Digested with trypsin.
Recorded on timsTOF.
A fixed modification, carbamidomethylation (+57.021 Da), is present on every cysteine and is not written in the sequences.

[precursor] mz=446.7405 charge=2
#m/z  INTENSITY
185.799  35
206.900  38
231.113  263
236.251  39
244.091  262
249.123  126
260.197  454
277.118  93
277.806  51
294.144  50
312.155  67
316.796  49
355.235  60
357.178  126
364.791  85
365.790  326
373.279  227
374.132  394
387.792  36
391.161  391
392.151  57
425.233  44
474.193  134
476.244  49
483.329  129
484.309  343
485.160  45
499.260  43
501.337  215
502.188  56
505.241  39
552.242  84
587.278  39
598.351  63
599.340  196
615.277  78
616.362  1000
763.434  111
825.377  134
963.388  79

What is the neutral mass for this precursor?
Neutral mass = 2 × (m/z − 1.00728) = 891.466 Da.

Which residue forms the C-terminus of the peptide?
The residue is lysine (K).

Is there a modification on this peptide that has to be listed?
No, nothing to report.

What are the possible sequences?
1) EFDQIIK | near certain, 98%

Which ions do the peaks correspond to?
{"260.197": "y2", "373.279": "y3", "501.337": "y4", "616.362": "y5", "763.434": "y6", "277.118": "b2", "392.151": "b3", "483.329": "y4-H2O", "484.309": "y4-NH3", "598.351": "y5-H2O", "599.340": "y5-NH3", "374.132": "b3-H2O", "502.188": "b4-H2O", "615.277": "b5-H2O", "249.123": "a2", "244.091": "internal DQ", "355.235": "internal QII", "357.178": "internal DQI", "391.161": "internal FDQ"}

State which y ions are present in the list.
y2, y3, y4, y5 and y6.

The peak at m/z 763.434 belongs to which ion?
mz=763.434; ion=y6; description=the last 6 residues (FDQIIK), charge 1+